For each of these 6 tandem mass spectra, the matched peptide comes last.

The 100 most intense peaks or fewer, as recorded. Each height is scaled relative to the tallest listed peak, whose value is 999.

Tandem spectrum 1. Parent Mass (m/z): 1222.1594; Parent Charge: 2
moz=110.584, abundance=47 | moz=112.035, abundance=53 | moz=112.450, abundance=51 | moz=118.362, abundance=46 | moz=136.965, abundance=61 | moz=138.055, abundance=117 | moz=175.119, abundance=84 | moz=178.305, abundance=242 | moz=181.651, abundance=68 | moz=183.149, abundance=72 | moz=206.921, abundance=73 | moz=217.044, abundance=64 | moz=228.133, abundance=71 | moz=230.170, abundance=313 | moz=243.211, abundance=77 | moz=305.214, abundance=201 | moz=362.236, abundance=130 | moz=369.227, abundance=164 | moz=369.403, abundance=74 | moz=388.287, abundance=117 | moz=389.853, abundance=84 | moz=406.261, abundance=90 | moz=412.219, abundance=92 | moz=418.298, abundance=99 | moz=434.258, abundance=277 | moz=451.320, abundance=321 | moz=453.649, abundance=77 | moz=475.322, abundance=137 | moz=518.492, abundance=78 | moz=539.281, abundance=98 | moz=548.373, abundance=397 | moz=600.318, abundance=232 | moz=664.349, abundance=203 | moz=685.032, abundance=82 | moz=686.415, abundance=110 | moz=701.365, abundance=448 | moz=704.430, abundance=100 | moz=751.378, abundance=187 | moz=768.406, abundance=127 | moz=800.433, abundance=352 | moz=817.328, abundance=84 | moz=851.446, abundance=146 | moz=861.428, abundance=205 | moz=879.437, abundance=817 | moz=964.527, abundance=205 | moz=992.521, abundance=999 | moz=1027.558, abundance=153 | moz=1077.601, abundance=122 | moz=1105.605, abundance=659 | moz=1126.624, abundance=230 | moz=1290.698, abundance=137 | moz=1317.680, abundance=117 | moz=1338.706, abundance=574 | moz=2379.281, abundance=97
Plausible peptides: {"[+304.2071]-ETESQLLPDVGAVVTC[+45.9877]K[+304.2071]": 0.90}
Fragment matches:
b6: 992.521
b5: 879.437
b7: 1105.605
y10: 1338.706
y3: 701.365
y4: 800.433
y1: 451.320
b1: 434.258
y2: 600.318
y8: 1126.624
b5-H2O: 861.428
a6: 964.527
b3: 664.349
tag ion: 305.214
b4: 751.378
y7: 1027.558
a5: 851.446
b9: 1317.680
int PDVGAV: 539.281
a1: 406.261
int VGA: 228.133

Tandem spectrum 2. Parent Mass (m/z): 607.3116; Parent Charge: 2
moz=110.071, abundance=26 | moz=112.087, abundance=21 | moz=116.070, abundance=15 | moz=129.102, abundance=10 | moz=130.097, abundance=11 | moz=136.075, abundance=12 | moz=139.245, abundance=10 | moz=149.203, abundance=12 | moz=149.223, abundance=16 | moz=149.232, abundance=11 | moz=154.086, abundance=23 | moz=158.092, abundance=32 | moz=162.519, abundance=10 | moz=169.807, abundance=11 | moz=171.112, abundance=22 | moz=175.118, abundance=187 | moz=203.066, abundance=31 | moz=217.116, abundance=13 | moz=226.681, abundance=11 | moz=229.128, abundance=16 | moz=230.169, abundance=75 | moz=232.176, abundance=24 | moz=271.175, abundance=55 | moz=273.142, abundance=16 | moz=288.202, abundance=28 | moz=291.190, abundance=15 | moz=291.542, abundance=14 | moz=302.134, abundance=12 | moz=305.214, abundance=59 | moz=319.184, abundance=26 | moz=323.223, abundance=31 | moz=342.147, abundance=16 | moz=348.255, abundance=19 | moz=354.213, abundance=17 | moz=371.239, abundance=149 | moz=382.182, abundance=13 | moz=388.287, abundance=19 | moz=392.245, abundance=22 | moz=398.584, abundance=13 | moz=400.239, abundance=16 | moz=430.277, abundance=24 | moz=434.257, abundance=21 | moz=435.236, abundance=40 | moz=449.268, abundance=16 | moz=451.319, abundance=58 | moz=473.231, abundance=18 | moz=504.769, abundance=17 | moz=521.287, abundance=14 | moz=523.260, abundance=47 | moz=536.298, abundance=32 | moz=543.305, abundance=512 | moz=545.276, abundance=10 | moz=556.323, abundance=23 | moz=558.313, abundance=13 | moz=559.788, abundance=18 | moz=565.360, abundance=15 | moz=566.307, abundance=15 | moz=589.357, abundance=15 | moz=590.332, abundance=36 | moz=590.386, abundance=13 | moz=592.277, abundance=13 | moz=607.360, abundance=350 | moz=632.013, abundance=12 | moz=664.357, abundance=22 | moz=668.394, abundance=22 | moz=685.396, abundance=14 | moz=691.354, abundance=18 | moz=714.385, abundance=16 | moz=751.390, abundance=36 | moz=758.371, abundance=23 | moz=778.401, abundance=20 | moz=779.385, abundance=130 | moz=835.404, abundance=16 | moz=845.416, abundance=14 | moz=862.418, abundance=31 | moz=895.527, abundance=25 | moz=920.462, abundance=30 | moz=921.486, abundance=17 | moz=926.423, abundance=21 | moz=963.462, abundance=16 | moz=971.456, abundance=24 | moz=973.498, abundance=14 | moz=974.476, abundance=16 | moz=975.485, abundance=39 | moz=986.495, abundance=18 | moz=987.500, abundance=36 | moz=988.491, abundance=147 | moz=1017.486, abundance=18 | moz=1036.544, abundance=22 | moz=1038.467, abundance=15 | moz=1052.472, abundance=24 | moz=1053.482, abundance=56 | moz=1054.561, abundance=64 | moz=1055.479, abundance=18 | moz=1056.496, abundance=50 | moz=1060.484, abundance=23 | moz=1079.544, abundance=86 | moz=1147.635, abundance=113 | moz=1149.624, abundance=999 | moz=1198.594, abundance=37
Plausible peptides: {"[TMTpro]-SGSQDM[Oxidation]LR": 0.90}
Precursor mass error: -0.6 ppm
Fragment matches:
y1: 175.118
y3-CH4SO: 371.239
b5: 779.385
tag ion: 305.214
y2-NH3: 271.175
y3: 435.236
a5: 751.390
b3: 536.298
y1-NH3: 158.092
b6-CH4SO: 862.418
y2: 288.202
b4: 664.357
b1: 392.245
b6: 926.423
Imm-R-NH3: 112.087
b2: 449.268

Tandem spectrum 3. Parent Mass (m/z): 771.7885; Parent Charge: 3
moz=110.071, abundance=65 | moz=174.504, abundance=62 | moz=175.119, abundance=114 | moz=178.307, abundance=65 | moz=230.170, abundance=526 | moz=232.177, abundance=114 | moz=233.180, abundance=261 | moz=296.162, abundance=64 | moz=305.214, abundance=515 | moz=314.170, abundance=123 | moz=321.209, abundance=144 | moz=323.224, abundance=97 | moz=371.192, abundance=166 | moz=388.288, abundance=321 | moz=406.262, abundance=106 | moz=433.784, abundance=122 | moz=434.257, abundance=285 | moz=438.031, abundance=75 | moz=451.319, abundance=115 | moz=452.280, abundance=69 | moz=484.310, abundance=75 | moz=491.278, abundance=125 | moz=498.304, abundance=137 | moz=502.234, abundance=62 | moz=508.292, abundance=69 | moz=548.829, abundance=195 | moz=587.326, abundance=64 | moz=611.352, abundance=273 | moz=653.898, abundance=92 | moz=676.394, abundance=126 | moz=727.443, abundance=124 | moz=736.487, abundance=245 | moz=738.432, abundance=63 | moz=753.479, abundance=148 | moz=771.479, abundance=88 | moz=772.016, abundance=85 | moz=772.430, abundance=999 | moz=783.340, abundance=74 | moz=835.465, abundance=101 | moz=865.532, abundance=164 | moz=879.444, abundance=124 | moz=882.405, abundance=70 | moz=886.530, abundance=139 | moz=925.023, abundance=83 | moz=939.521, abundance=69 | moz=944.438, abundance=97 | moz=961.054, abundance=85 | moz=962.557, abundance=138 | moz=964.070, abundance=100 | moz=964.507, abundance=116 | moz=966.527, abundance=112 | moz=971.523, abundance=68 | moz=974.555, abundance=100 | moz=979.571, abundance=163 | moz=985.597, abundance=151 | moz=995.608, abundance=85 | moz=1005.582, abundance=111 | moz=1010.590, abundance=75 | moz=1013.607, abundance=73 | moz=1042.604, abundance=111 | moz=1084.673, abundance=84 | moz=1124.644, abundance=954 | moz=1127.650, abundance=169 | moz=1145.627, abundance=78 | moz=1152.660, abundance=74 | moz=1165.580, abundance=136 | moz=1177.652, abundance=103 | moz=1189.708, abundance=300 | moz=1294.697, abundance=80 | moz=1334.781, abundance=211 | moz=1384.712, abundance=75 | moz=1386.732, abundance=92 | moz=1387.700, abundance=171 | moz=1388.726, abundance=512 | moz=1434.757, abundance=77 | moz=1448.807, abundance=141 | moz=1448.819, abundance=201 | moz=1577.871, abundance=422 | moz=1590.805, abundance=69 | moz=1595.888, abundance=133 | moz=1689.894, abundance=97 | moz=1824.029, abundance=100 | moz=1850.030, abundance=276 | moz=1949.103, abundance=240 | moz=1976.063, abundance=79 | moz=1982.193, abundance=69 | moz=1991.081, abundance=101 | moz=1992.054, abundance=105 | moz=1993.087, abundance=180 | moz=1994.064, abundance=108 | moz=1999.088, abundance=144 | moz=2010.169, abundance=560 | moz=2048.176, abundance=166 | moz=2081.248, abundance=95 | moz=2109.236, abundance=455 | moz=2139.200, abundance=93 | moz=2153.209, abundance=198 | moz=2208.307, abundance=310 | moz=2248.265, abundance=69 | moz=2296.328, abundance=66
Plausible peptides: {"[TMTpro]-EK[TMTpro]EEPLNEK[TMTpro]VVS": 0.99}
Precursor mass error: +1.2 ppm
Fragment matches:
b4: 1124.644
b9: 2010.169
tag ion: 305.214
b10: 2109.236
b8: 1577.871
b11: 2208.307
y8: 1189.708
b1: 434.257
b5++: 611.352
y4: 736.487
b6: 1334.781
b7: 1448.819
y5: 865.532
y6: 979.571
int PLNEK[TMTpro]V: 985.597
int PLNEK[TMTpro]: 886.530
y6-NH3: 962.557
b3++: 498.304
int NEK[TMTpro]: 676.394
b2++: 433.784
b9++: 1005.582
a1: 406.262
a10: 2081.248
b3: 995.608

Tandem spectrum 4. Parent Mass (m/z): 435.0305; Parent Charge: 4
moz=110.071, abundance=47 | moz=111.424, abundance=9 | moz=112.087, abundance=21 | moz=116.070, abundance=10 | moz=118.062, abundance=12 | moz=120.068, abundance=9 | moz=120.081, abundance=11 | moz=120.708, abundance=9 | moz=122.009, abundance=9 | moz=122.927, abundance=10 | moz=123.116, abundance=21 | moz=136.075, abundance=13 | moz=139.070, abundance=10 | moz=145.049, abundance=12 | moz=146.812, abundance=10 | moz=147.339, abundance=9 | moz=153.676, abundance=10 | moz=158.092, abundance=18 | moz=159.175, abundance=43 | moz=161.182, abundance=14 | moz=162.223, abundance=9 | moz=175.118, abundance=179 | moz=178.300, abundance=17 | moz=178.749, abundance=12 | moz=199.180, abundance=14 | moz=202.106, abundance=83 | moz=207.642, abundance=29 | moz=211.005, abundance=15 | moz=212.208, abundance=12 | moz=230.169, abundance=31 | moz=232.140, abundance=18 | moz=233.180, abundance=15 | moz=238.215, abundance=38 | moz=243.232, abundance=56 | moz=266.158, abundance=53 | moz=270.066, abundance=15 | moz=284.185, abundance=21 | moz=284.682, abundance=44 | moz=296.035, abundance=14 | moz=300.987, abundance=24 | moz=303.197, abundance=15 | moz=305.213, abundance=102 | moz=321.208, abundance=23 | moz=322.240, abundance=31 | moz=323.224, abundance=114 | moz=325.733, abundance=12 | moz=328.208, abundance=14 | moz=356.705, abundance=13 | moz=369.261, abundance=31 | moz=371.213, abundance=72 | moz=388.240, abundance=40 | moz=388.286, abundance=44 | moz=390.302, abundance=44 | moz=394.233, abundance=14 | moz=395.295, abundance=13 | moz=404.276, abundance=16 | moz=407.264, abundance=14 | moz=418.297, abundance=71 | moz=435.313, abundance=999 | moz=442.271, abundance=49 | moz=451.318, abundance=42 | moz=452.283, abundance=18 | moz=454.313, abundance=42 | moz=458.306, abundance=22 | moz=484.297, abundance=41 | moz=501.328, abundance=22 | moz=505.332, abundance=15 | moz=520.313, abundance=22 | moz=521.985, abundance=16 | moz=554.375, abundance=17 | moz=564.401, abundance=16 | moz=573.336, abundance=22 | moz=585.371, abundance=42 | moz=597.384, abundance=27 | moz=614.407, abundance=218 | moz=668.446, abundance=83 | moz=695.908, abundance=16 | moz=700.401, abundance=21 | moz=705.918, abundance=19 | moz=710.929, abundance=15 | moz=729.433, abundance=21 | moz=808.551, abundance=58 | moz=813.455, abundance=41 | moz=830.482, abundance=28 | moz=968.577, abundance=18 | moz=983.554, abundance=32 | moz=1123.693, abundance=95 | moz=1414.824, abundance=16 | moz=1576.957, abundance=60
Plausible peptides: {"[TMTpro]-K[TMTpro]AVTDLLGRR": 0.99}
Precursor mass error: +0.6 ppm
Fragment matches:
y5: 614.407
y1: 175.118
tag ion: 305.213
b5: 1123.693
y3-NH3: 371.213
b2: 808.551
b3++: 454.313
y4-NH3: 484.297
y7-NH3: 813.455
y3: 388.240
y9-NH3: 983.554
b1++: 369.261
y7: 830.482
y5-NH3: 597.384
y4: 501.328
Imm-R-NH3: 112.087
y6: 729.433
y1-NH3: 158.092
y6-NH3++: 356.705

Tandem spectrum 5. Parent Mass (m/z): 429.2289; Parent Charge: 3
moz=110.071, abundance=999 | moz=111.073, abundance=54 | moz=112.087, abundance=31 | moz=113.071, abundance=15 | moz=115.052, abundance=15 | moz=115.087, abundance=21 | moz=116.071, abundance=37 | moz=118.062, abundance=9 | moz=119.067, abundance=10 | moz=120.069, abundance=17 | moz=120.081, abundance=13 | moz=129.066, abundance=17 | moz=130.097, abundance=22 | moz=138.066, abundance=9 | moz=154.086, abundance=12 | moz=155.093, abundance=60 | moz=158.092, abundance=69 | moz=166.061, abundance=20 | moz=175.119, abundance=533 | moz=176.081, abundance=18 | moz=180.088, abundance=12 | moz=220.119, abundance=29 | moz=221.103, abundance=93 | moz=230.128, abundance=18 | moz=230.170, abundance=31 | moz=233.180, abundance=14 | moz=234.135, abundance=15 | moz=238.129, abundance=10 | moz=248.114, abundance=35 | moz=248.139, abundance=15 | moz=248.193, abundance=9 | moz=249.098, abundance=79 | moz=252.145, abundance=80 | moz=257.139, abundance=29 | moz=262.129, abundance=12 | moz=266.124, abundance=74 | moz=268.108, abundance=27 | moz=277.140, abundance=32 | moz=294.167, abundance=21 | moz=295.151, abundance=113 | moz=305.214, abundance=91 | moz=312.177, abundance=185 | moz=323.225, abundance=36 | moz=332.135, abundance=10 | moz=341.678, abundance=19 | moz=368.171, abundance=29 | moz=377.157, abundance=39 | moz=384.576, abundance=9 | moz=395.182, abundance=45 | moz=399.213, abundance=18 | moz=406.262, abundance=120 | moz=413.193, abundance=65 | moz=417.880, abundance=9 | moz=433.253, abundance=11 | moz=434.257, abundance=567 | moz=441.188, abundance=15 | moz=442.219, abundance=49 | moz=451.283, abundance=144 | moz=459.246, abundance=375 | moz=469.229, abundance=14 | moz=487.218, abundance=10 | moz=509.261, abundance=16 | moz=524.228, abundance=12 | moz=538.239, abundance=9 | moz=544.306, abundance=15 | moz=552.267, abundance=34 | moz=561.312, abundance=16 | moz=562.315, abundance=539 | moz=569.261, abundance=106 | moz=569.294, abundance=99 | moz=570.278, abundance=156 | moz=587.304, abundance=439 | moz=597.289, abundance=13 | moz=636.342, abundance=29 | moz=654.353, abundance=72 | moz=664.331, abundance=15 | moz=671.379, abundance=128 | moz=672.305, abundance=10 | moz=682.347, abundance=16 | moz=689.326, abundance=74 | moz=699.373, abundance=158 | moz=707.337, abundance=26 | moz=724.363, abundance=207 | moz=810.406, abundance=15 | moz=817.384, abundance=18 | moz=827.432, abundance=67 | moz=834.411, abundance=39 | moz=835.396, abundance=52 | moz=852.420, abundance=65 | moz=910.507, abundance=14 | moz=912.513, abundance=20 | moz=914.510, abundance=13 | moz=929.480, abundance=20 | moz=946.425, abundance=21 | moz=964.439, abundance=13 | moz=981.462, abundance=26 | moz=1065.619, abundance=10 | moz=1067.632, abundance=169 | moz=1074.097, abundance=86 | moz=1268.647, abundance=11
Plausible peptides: {"[TMTpro]-EQHQFHR": 0.99}
Precursor mass error: +0.0 ppm
Fragment matches:
Imm-H: 110.071
b1: 434.257
b2: 562.315
y1: 175.119
y4: 587.304
y3: 459.246
y5: 724.363
y2: 312.177
b3: 699.373
y4-NH3: 570.278
a3: 671.379
a1: 406.262
y2-NH3: 295.151
y4-H2O: 569.294
tag ion: 305.214
int QH: 266.124
y1-NH3: 158.092
b4: 827.432
int HQF: 413.193
y6: 852.420
Imm-H M+1: 111.073
y6-NH3: 835.396
y3-NH3: 442.219
Imm-R-NH3: 112.087
y5-NH3: 707.337
y2-H2O: 294.167
b3-NH3++: 341.678
y3++: 230.128
b3-NH3: 682.347
b4-NH3: 810.406
b2-H2O: 544.306
Imm-F: 120.081
int QH-CO: 238.129

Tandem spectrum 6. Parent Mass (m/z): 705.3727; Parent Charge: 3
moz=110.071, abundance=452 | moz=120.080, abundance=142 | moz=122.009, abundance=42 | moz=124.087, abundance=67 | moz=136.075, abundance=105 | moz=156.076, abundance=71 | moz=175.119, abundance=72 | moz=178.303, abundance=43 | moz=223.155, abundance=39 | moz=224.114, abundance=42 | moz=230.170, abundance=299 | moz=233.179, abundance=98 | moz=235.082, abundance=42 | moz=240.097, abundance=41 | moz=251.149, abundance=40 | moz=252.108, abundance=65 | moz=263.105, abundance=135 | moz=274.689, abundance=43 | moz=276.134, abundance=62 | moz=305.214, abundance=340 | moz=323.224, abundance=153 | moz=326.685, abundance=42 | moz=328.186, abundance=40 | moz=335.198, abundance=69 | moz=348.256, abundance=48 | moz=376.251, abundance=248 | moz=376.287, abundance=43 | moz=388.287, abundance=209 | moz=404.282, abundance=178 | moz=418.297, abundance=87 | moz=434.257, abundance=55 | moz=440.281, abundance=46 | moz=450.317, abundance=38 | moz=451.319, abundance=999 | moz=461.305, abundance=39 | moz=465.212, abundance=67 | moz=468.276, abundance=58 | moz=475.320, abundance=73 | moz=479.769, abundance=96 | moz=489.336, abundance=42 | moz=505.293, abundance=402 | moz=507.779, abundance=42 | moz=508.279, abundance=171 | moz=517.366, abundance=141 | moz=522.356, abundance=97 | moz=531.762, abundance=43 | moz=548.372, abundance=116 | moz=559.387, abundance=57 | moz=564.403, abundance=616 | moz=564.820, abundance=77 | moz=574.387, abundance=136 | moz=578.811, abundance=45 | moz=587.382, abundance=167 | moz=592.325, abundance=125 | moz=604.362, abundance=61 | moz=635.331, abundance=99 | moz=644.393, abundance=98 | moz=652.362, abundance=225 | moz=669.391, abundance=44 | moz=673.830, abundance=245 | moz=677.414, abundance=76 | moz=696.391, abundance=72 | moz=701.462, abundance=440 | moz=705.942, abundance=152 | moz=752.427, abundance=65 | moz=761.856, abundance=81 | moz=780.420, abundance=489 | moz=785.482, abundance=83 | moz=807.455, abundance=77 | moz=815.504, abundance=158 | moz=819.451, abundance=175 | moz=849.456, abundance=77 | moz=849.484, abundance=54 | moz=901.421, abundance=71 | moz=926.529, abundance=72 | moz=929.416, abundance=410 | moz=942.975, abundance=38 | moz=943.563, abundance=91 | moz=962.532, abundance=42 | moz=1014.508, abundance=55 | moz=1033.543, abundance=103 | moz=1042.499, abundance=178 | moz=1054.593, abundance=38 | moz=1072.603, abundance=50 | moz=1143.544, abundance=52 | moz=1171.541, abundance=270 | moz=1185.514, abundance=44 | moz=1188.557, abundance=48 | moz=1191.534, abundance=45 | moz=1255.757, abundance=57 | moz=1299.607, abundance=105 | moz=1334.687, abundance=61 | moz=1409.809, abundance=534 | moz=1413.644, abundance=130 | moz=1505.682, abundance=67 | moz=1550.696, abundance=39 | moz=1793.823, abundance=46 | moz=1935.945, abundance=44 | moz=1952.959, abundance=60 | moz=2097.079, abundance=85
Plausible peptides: {"[+304.2071]-AEFQC[+45.9877]LEQNHLK[+304.2071]": 0.90}
Fragment matches:
y1: 451.319
y2: 564.403
b4: 780.420
Imm-H: 110.071
y3: 701.462
b5: 929.416
b2: 505.293
tag ion: 305.214
b7: 1171.541
b1: 376.251
b3: 652.362
b6: 1042.499
y4: 815.504
Imm-F: 120.080
b9: 1413.644
b8: 1299.607
y5: 943.563
y5-NH3: 926.529
a5: 901.421
a4: 752.427
int NH: 252.108
int FQ: 276.134
y8: 1334.687
a6: 1014.508
a7: 1143.544
y6: 1072.603
a1: 348.256
int NH-CO: 224.114
int HL: 251.149
b10: 1550.696
int HL-CO: 223.155
y6-H2O: 1054.593

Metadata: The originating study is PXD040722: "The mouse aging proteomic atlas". Material from Mus musculus was analysed. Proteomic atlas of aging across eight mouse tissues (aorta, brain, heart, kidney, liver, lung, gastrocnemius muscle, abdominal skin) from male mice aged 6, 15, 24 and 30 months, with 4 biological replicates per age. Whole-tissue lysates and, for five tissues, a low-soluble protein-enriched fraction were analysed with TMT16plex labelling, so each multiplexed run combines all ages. The protein sample was treated with trypsin for digestion. Mass spectrometer used: Orbitrap Fusion Lumos.